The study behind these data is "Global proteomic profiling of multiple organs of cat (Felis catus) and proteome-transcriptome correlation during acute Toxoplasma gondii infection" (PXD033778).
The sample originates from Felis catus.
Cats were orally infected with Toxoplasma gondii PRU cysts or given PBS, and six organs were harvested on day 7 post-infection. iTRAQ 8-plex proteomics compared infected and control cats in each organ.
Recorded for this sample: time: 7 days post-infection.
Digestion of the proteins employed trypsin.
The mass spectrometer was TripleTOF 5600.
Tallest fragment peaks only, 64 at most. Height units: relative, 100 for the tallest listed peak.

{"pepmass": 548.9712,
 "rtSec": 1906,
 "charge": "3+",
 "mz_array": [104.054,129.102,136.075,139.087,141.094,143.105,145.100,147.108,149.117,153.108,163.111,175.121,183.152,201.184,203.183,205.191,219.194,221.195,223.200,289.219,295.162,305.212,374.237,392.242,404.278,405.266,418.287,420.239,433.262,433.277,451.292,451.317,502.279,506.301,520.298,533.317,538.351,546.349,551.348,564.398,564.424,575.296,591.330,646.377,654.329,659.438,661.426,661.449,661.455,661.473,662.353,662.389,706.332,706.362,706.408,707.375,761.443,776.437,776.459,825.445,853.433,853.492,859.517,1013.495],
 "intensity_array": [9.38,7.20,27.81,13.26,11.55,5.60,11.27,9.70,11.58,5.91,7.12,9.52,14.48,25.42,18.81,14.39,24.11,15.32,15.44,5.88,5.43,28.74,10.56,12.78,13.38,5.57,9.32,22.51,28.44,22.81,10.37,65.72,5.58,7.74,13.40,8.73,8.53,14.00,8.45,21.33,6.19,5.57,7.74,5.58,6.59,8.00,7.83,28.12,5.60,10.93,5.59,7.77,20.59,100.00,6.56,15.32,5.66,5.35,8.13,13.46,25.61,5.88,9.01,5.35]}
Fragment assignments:
imm(M) 104.054
whole tag 305.212
b1 433.277
y1 451.317
b2 520.298
y2 564.398
b3 591.330
y3 661.455
b4 706.362
b5 853.433
Proposed sequence: (+304.21)-QSADFMPLK(+304.21) [almost certain, 99%]
Formula: C60[13C]14H121N17[15N]2O20S
Calculated monoisotopic mass: 1643.9166 Da
Precursor mass error: -15.1 ppm
Matched intensity: 33%
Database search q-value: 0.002